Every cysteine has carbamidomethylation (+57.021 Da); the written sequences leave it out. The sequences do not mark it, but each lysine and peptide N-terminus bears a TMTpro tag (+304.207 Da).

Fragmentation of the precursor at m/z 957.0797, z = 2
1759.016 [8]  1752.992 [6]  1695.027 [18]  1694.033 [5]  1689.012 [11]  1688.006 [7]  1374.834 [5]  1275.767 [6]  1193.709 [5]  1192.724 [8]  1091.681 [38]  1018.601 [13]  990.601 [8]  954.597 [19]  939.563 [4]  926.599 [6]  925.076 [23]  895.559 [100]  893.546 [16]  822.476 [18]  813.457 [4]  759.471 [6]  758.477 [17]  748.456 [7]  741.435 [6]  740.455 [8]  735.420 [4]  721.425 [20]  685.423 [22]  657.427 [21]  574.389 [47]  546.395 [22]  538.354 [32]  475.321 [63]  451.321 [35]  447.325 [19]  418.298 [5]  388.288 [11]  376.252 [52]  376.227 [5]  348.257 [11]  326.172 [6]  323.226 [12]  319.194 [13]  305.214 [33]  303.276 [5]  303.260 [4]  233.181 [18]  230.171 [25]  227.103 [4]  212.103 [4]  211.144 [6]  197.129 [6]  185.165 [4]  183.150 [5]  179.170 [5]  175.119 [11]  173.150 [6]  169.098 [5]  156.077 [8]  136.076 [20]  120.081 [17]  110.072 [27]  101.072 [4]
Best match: AVVM[Oxidation]TPVPLFSK
ID confidence: 0.99
Calculated mass: 1912.1353 Da | Explained intensity: 68% | Protein match: Cyclin-G-associated kinase (GAK, O14976) | Protein positions: 579-590
Peaks accounted for:
1759.016 [8][?]  1752.992 [6][?]  1695.027 [18][?]  1694.033 [5][?]  1689.012 [11][?]  1688.006 [7][?]  1374.834 [5][y10-CH4SO]  1275.767 [6][y9-CH4SO]  1193.709 [5][?]  1192.724 [8][y8]  1091.681 [38][y7]  1018.601 [13][b7]  990.601 [8][a7]  954.597 [19][b7-CH4SO]  939.563 [4][?]  926.599 [6][?]  925.076 [23][p-CH4SO++]  895.559 [100][y5]  893.546 [16][?]  822.476 [18][b5]  813.457 [4][?]  759.471 [6][?]  758.477 [17][b5-CH4SO]  748.456 [7][?]  741.435 [6][?]  740.455 [8][?]  735.420 [4][?]  721.425 [20][b4]  685.423 [22][y3]  657.427 [21][b4-CH4SO]  574.389 [47][b3]  546.395 [22][a3]  538.354 [32][y2]  475.321 [63][b2]  451.321 [35][y1]  447.325 [19][a2]  418.298 [5][?]  388.288 [11][?]  376.252 [52][b1]  376.227 [5][?]  348.257 [11][a1]  326.172 [6][?]  323.226 [12][?]  319.194 [13][?]  305.214 [33][tag ion]  303.276 [5][?]  303.260 [4][?]  233.181 [18][?]  230.171 [25][?]  227.103 [4][?]  212.103 [4][?]  211.144 [6][int. PL]  197.129 [6][int. PV]  185.165 [4][?]  183.150 [5][int. PL-CO]  179.170 [5][?]  175.119 [11][?]  173.150 [6][?]  169.098 [5][?]  156.077 [8][?]  136.076 [20][?]  120.081 [17][imm F]  110.072 [27][?]  101.072 [4][?]

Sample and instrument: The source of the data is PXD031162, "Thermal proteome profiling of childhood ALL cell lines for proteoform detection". Organism: Homo sapiens. Conditions of this sample: material: cells; health: childhood B cell precursor acute lymphoblastic leukemia; extract: soluble protein after heat treatment; fraction: 55. Proteins were digested with trypsin. Tandem mass spectra were obtained on Q Exactive HF by means of HCD fragmentation.